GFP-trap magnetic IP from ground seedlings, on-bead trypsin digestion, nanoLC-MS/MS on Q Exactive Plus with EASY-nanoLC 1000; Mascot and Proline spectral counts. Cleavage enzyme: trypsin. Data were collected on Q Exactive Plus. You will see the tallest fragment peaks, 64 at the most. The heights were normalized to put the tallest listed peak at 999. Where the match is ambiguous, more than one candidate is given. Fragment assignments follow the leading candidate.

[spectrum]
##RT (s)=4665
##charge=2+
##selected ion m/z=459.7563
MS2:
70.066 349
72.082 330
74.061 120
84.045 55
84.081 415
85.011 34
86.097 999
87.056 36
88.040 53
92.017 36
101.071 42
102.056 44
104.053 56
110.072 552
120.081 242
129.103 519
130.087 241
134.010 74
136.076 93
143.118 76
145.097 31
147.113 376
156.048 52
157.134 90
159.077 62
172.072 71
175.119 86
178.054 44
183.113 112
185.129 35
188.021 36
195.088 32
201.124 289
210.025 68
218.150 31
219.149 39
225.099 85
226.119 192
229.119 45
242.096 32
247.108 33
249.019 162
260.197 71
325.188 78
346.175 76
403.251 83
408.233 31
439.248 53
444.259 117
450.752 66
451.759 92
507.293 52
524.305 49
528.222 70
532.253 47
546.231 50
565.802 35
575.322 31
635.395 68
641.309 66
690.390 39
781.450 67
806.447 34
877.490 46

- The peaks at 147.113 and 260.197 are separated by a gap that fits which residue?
  The gap amounts to 113.084; the matching residue is leucine or isoleucine (L/I) at residue mass 113.084.

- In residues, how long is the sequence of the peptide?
  Number of residues: 8.

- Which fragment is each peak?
  immonium K-NH3: 84.081
immonium L/I: 86.097
immonium H: 110.072
y1-H2O+: 129.103
y1-NH3+: 130.087
immonium Y: 136.076
y1+: 147.113
b2+: 225.099
y2+: 260.197
parent-H2O++: 450.752
b5-H2O+: 528.222
b5+: 546.231
b6-H2O+: 641.309
y7+: 781.450

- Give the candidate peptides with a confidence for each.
  #1 HSYASILK (0.99)

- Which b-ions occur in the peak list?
  b2 and b5.